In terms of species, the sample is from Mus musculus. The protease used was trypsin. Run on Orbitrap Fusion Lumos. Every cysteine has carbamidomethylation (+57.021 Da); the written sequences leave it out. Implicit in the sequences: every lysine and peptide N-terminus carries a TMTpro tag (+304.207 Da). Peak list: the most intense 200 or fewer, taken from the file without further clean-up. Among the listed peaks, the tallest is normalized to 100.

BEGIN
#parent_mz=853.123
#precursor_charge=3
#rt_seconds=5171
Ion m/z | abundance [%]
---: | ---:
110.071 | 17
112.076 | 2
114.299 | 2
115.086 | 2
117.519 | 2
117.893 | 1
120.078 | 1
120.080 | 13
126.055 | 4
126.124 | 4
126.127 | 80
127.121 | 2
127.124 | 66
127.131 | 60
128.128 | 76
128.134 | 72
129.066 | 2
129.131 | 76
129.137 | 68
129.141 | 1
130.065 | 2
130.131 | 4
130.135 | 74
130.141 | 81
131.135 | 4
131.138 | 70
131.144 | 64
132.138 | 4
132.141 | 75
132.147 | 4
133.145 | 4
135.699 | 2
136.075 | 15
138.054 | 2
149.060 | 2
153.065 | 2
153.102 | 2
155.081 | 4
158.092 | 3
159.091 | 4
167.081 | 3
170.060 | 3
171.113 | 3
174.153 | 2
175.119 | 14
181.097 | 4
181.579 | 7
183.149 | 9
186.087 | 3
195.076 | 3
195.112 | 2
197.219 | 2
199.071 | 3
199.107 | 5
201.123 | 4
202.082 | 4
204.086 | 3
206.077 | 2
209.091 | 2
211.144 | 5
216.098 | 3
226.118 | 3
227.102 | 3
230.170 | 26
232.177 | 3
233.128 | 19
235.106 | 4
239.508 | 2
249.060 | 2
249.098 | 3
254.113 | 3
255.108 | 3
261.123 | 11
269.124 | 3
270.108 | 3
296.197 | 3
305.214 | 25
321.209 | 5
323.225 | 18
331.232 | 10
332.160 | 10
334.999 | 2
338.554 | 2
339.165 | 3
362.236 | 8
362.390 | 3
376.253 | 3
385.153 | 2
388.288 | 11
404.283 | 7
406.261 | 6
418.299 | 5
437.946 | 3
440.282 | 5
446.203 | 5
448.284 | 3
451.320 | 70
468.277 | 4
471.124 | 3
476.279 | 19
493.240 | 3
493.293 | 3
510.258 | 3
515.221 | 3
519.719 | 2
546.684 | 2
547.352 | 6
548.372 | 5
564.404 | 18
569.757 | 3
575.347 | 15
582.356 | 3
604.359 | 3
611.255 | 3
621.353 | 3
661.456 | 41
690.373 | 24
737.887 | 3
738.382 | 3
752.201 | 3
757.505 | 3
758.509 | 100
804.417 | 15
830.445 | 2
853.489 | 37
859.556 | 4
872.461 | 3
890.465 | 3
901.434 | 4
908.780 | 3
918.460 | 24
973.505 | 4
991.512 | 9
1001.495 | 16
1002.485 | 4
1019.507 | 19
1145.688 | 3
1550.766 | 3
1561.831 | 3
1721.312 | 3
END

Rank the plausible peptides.
GNVDNNTPYANSFTPPIK (confidence 99%)

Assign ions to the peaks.
451.320 = y1 +K | 564.404 = y2 +I | 661.456 = y3 +P | 331.232 = y3++ | 758.509 = y4 +P | 859.556 = y5 +T | 604.359 = y8++ +NSF | 362.236 = b1 +G | 476.279 = b2 +N | 575.347 = b3 +V | 690.373 = b4 +D | 804.417 = b5 +N | 918.460 = b6 +N | 1019.507 = b7 +T | 901.434 = b6-NH3 | 1001.495 = b7-H2O | 1002.485 = b7-NH3 | 448.284 = a2 | 547.352 = a3 | 890.465 = a6 | 991.512 = a7 | 158.092 = internal AN-CO | 171.113 = internal TP-CO | 181.097 = internal TP-H2O | 183.149 = internal PI-CO | 186.087 = internal AN | 195.112 = internal PP | 199.107 = internal TP | 202.082 = internal NS | 211.144 = internal PI | 216.098 = internal NT | 233.128 = internal PY-CO | 235.106 = internal YA | 261.123 = internal PY | 332.160 = internal PYA | 446.203 = internal PYAN | 120.080 = imm. F | 136.075 = imm. Y | 305.214 = intact tag | 126.124 = tag reporter | 126.127 = tag reporter | 127.121 = tag reporter | 127.124 = tag reporter | 127.131 = tag reporter | 128.128 = tag reporter | 128.134 = tag reporter | 129.131 = tag reporter | 129.137 = tag reporter | 129.141 = tag reporter | 130.131 = tag reporter | 130.135 = tag reporter | 130.141 = tag reporter | 131.135 = tag reporter | 131.138 = tag reporter | 131.144 = tag reporter | 132.138 = tag reporter | 132.141 = tag reporter | 132.147 = tag reporter | 133.145 = tag reporter